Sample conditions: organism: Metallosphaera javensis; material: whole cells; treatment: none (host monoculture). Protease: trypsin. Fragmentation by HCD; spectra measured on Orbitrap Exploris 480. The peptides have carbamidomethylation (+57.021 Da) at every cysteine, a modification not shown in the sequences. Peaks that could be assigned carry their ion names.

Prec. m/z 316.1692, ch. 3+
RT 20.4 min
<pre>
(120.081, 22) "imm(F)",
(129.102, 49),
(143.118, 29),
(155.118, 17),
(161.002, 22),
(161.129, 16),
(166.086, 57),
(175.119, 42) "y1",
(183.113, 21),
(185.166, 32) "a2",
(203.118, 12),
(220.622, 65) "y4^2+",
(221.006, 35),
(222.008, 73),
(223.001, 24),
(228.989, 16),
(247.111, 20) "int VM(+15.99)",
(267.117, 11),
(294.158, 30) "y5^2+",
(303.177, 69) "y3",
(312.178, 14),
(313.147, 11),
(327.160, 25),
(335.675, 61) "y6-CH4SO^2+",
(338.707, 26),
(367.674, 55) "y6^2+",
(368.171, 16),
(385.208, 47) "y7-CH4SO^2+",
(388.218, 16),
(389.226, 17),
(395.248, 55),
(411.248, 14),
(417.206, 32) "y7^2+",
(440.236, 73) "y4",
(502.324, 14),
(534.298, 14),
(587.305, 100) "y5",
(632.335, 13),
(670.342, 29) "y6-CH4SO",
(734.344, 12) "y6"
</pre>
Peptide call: IVM(+15.99)FHGAR
Estimated confidence: 0.99
Mods: oxidation on M3; Molecular formula: C42H67N13O10S; Calculated mass: 945.4855 Da; Cleavages seen: 6 of 7; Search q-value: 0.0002; Neutral mass: 945.486 Da